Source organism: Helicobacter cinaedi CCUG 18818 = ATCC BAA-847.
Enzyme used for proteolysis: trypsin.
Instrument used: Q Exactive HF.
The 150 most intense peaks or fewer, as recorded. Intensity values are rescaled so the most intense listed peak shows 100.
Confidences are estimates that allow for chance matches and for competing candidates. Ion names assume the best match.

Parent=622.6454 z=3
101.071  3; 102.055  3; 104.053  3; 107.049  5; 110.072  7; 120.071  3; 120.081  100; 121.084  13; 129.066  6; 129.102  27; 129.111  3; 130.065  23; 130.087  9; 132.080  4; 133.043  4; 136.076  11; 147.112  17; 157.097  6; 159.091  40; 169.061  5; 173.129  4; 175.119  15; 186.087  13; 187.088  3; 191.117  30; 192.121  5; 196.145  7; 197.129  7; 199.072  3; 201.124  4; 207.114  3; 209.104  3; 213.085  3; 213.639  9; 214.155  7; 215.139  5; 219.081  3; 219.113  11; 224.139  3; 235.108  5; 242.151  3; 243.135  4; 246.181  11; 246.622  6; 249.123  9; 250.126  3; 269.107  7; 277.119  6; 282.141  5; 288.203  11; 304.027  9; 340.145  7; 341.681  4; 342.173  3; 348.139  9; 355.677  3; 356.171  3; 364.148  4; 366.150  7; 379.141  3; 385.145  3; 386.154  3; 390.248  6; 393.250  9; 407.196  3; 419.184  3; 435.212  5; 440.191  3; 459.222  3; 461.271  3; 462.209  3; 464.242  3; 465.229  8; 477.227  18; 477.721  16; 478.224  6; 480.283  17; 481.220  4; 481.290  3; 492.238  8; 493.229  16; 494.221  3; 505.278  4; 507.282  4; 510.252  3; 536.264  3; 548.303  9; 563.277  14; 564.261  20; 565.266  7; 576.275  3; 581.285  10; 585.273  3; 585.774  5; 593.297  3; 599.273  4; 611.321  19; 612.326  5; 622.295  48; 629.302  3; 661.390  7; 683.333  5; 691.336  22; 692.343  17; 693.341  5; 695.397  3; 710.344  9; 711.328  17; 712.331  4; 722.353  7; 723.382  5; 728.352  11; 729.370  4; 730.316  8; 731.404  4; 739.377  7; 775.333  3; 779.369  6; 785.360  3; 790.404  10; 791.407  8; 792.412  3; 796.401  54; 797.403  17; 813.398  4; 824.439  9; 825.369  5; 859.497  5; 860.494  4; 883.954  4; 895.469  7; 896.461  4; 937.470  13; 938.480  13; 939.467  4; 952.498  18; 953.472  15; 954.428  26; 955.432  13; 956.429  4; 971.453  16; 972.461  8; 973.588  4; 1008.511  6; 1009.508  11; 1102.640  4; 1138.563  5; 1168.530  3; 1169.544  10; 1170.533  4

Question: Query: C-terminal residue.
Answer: Lysine (K)

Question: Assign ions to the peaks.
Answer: a1+ 101.071 | immonium M 104.053 | immonium H 110.072 | immonium F 120.081 | immonium F 13C 121.084 | y1-H2O+ 129.102 | y1-NH3+ 130.087 | y1+ 147.112 | internal GV 157.097 | immonium W 159.091 | internal GQ 186.087 | y3++ 197.129 | internal SF-CO 207.114 | internal HA 209.104 | a2+ 214.155 | internal MS 219.081 | b2-H2O+ 224.139 | internal SF 235.108 | b2+ 242.151 | y2+ 246.181 | b4-H2O++ 246.622 | internal MH 269.107 | b5-H2O++ 282.141 | internal MHA 340.145 | internal MSF-H2O 348.139 | b6-H2O++ 355.677 | b6-NH3++ 356.171 | internal MSF 366.150 | y3+ 393.250 | b8-H2O++ 477.227 | b8-NH3++ 477.721 | b8-NH3++ 13C 478.224 | y4+ 480.283 | y4+ 13C 481.290 | b4-H2O+ 492.238 | b4+ 510.252 | b5-H2O+ 563.277 | b5-NH3+ 564.261 | b5-NH3+ 13C 565.266 | b5+ 581.285 | y5+ 611.321 | y5+ 13C 612.326 | b6-H2O+ 710.344 | b6-NH3+ 711.328 | b6-NH3+ 13C 712.331 | y6-NH3+ 722.353 | b6+ 728.352 | y6+ 739.377 | y7-NH3+ 779.369 | y7+ 796.401 | y7+ 13C 797.403 | y8+ 895.469 | y9+ 952.498 | b8-NH3+ 954.428 | b8-NH3+ 13C 955.432 | b8-NH3+ 13C2 956.429 | b8+ 971.453 | b8+ 13C 972.461 | y10+ 1138.563

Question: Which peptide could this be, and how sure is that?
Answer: QIMHAFWGVGQMSFVK - 0.99
Probable second peptide in the scan: AFFESLC[Carbamidomethyl]AFVGEDSKR (3+, m/z 621.63): y1+ 175.119 | b2+ 219.113 | y3+ 390.248 | y6+ 691.336 | y7+ 790.404 | y8+ 937.470 | y9+ 1008.511